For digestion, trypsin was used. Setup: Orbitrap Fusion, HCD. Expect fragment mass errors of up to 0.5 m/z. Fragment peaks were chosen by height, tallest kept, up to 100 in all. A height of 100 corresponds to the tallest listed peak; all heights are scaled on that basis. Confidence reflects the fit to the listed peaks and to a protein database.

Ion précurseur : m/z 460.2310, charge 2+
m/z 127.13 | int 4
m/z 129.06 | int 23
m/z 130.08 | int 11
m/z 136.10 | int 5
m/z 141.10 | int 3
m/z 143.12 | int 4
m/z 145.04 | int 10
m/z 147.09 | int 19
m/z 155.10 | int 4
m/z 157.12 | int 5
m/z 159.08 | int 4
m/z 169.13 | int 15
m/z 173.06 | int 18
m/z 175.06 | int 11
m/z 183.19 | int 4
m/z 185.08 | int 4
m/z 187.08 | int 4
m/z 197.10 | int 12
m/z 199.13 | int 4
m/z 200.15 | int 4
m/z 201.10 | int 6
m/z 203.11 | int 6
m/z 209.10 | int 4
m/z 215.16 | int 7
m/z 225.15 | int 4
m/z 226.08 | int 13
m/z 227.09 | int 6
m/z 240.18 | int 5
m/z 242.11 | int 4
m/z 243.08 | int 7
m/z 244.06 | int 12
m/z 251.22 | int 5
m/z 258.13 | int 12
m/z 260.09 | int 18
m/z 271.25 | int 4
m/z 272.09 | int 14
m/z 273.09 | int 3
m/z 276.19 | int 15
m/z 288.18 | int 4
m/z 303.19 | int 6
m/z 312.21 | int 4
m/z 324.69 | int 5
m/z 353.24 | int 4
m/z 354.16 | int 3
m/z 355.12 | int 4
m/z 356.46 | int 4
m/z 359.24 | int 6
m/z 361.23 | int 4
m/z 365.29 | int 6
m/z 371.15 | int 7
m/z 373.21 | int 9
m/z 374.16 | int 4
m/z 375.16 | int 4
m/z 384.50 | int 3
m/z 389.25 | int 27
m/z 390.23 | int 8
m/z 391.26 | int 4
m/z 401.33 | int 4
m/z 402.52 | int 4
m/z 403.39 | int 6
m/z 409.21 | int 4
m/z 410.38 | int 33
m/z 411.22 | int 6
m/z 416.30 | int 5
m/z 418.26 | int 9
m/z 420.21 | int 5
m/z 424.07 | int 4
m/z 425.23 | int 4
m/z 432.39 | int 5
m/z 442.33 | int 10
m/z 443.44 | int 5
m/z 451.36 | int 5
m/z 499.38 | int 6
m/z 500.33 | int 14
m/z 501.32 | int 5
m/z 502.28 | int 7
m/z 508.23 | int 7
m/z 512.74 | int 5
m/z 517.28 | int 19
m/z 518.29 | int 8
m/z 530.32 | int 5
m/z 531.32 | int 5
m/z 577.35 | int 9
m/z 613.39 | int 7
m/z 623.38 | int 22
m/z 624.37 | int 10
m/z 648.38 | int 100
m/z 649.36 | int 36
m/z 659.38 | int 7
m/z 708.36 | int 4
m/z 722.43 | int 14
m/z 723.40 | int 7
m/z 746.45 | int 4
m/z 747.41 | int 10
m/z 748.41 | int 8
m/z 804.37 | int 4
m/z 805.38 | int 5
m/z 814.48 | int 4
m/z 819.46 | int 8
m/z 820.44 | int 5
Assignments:
129.06: y1-18
145.04: a2
147.09: y1
155.10: b2-18
173.06: b2
244.06: a3
258.13: y2-18
272.09: b3
276.19: y2
389.25: y3
390.23: y3 iso1
517.28: y4
518.29: y4 iso1
531.32: b5
648.38: y5
649.36: y5 iso1
747.41: y6
804.37: y7
Sequence: DGVMQLEK, 0.99
Modified residues: none
Chemical formula: C38H66N10O14S
Theoretical neutral mass: 918.4481 Da
Precursor error: -0.7 ppm
Explained intensity: 39%
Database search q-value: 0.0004